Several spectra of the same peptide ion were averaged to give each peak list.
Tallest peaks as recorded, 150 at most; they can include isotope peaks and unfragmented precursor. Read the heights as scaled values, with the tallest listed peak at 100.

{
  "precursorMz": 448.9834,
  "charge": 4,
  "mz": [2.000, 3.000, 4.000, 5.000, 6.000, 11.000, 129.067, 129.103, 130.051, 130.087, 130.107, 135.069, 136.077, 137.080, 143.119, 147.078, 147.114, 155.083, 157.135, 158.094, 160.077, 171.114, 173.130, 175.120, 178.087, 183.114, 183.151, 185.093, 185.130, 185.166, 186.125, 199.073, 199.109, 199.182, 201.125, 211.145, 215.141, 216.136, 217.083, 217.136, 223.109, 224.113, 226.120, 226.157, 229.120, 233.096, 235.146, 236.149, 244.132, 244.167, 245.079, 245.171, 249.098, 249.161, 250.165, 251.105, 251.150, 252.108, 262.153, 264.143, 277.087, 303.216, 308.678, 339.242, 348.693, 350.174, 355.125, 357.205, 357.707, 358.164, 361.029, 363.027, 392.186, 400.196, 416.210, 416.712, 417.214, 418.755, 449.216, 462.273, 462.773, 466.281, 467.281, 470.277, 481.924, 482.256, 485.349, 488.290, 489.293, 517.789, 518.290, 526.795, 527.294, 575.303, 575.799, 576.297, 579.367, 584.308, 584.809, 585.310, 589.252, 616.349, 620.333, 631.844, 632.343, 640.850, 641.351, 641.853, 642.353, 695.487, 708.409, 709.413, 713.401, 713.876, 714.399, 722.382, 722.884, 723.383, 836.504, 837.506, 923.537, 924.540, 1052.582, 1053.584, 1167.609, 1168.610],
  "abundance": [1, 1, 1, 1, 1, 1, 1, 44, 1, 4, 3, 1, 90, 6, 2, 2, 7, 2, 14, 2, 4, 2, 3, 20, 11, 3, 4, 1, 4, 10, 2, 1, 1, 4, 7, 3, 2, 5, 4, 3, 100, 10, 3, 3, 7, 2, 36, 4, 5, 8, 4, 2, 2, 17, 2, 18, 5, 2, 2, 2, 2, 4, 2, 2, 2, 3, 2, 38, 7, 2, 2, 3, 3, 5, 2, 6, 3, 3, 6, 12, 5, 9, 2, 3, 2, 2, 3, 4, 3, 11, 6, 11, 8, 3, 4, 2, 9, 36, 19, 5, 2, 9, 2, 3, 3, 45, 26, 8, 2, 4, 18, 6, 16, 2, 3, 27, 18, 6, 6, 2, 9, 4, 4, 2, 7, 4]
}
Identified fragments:
* 175.120 = y1
* 303.216 = y2
* 466.281 = y3
* 579.367 = y4
* 708.409 = y5
* 836.504 = y6
* 418.755 = y6^2
* 923.537 = y7
* 462.273 = y7^2
* 1052.582 = y8
* 526.795 = y8^2
* 1167.609 = y9
* 584.308 = y9^2
* 640.850 = y10^2
* 722.382 = y11^2
* 481.924 = y11^3
* 251.105 = b2
* 350.174 = b3
* 158.094 = y1-NH3
* 517.789 = y8-H2O^2
* 575.303 = y9-H2O^2
* 575.799 = y9-NH3^2
* 631.844 = y10-H2O^2
* 713.876 = y11-NH3^2
* 233.096 = b2-H2O
* 223.109 = a2
* 199.073 = internal ES-H2O
* 201.125 = internal LD-CO
* 216.136 = internal SK
* 217.083 = internal ES
* 229.120 = internal LD
* 245.079 = internal DE
* 358.164 = internal LDE
* 392.186 = internal YLD
* 136.077 = Imm-Y
* 137.080 = Imm-Y 13C
* 224.113 = a2 13C
* 252.108 = b2 13C
* 462.773 = y7^2 13C
* 467.281 = y3 13C
* 482.256 = y11^3 13C
* 518.290 = y8-H2O^2 13C
* 527.294 = y8^2 13C
* 576.297 = y9-NH3^2 13C
* 584.809 = y9^2 13C
* 585.310 = y9^2 13C2
* 632.343 = y10-H2O^2 13C
* 641.351 = y10^2 13C
* 641.853 = y10^2 13C2
* 642.353 = y10^2 13C3
* 709.413 = y5 13C
* 722.884 = y11^2 13C
* 723.383 = y11^2 13C2
* 837.506 = y6 13C
* 924.540 = y7 13C
* 1053.584 = y8 13C
* 1168.610 = y9 13C
Leading candidate: SYVYLDESKEIYKR
ID confidence: 0.99
PTMs: none
Calculated mass: 1791.9043 Da
Explained intensity: 64%
Residues the ladder does not order: S1-Y2

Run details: The sample comes from Escherichia coli. Tandem mass spectra were obtained by HCD.